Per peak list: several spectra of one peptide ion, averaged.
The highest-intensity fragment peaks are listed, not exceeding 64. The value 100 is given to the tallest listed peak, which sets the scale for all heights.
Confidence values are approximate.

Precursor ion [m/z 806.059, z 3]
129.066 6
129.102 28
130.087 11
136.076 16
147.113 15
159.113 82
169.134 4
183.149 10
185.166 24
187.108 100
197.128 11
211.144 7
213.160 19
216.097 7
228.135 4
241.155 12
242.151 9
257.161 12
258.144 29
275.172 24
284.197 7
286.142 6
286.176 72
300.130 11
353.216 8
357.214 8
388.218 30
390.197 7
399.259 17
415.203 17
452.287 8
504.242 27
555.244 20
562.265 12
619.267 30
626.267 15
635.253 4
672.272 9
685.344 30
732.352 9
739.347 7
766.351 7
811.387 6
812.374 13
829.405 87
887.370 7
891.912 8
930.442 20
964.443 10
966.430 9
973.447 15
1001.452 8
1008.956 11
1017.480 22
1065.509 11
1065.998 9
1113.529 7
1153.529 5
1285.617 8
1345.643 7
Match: SVVIAYGGDHATNLSTPIDDDQK, probability 90%
Chemical formula: C103H162N28O39; Calculated mass: 2415.1554 Da; Share of listed intensity explained: 52%; Residues the ladder does not order: S1-V2, A5-N13, L14-D20
Annotated peaks:
129.066 6 = ?
129.102 28 = y1-H2O
130.087 11 = y1-NH3
136.076 16 = imm. Y
147.113 15 = y1
159.113 82 = a2
169.134 4 = ?
183.149 10 = internal-PI-CO
185.166 24 = internal-VI-CO
187.108 100 = b2
197.128 11 = ?
211.144 7 = internal-PI
213.160 19 = internal-VI
216.097 7 = internal-TN
228.135 4 = internal-NL
241.155 12 = ?
242.151 9 = ?
257.161 12 = y2-H2O
258.144 29 = y2-NH3
275.172 24 = y2
284.197 7 = internal-VIA
286.142 6 = internal-STP
286.176 72 = b3
300.130 11 = ?
353.216 8 = ?
357.214 8 = ?
388.218 30 = ?
390.197 7 = y3
399.259 17 = b4
415.203 17 = ?
452.287 8 = b5-H2O
504.242 27 = ?
555.244 20 = ?
562.265 12 = ?
619.267 30 = ?
626.267 15 = ?
635.253 4 = ?
672.272 9 = ?
685.344 30 = ?
732.352 9 = ?
739.347 7 = ?
766.351 7 = ?
811.387 6 = ?
812.374 13 = y7-H2O
829.405 87 = ?
887.370 7 = ?
891.912 8 = ?
930.442 20 = ?
964.443 10 = ?
966.430 9 = ?
973.447 15 = ?
1001.452 8 = y9-NH3
1008.956 11 = ?
1017.480 22 = ?
1065.509 11 = ?
1065.998 9 = y20++
1113.529 7 = y10-H2O
1153.529 5 = ?
1285.617 8 = b13
1345.643 7 = ?

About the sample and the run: Sample species: Escherichia coli. The fragments were produced by HCD.